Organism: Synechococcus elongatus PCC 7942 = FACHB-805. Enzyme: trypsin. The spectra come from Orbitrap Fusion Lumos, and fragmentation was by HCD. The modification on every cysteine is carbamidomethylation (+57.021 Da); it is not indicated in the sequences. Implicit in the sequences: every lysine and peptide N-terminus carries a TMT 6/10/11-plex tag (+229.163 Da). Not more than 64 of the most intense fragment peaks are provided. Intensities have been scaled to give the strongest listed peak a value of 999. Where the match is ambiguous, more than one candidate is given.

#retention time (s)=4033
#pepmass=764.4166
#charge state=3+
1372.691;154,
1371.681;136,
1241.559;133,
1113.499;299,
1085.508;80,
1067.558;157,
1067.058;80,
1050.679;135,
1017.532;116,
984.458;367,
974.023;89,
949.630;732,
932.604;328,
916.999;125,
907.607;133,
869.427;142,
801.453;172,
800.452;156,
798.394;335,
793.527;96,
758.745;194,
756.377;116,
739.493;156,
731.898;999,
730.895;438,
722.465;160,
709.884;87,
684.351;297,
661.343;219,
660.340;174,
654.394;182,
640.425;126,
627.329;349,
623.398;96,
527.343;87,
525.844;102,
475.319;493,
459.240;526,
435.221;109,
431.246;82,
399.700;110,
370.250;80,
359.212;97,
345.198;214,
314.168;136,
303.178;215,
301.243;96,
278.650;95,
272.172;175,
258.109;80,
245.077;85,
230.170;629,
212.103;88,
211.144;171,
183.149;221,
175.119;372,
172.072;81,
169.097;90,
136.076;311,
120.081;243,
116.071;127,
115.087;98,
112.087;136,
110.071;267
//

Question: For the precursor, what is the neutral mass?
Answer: It comes to 2290.228 Da, via (m/z − 1.00728) × 3.

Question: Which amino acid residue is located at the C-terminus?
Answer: Arginine, symbol R.

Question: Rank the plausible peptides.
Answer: DNPAGNADEQTPIVLVRPR, 99%

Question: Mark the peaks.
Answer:
- 112.087: imm R-NH3
- 169.097: internal PA
- 172.072: internal GN
- 175.119: y1
- 183.149: internal PI-CO
- 211.144: internal PI
- 212.103: internal NP
- 230.170: whole tag
- 245.077: internal DE
- 258.109: internal EQ
- 272.172: y2
- 345.198: b1
- 370.250: y6++
- 431.246: a2
- 459.240: b2
- 475.319: y8++
- 525.844: y9++
- 527.343: y4
- 623.398: y5-NH3
- 627.329: b4
- 640.425: y5
- 654.394: y11++
- 684.351: b5
- 722.465: y6-NH3
- 739.493: y6
- 758.745: prec-NH3+++
- 798.394: b6
- 869.427: b7
- 916.999: y17++
- 932.604: y8-NH3
- 949.630: y8
- 974.023: y18++
- 984.458: b8
- 1050.679: y9
- 1085.508: a9
- 1113.499: b9
- 1241.559: b10

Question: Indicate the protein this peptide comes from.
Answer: F420-0:Gamma-glutamyl ligase (Synpcc7942_2400, Q31KI9), residues 367 to 385; number of other genes with the same peptide: 1.

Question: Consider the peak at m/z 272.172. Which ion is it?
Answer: The m/z 272.172 peak is y2, meaning the last 2 residues (PR), charge 1+.

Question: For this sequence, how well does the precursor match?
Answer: The calculated value is m/z 764.4150, and the resulting error is +2.1 ppm.